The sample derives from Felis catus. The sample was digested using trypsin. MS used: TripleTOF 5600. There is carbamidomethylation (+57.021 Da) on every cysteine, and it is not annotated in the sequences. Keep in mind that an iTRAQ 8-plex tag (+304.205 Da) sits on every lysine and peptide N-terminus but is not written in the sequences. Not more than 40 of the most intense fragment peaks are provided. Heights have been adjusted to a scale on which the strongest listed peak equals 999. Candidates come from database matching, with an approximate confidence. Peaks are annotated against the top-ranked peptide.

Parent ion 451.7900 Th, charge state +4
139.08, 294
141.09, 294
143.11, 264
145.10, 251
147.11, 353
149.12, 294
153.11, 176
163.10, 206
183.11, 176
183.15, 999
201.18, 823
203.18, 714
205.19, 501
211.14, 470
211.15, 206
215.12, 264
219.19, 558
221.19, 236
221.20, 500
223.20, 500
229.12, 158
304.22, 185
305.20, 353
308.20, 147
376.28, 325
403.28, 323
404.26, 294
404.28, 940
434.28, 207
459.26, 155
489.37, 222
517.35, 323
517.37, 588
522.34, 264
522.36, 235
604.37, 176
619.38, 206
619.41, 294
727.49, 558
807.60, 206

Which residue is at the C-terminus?
K, lysine.

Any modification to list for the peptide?
No reportable modification.

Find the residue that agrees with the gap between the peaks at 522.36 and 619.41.
The gap equals 97.05 and corresponds to proline (P), which has a residue mass of 97.05.

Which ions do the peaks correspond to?
mz,ion
404.28,b1
489.37,a2
517.37,b2
522.36,y2
619.41,y3
727.49,b4

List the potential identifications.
{"VLPLPIFTPAK": 0.98}

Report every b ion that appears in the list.
b1, b2 and b4.

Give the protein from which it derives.
Titin-cap (TCAP, A0ABI7ZQC4), residues 64 to 74.

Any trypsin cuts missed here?
None.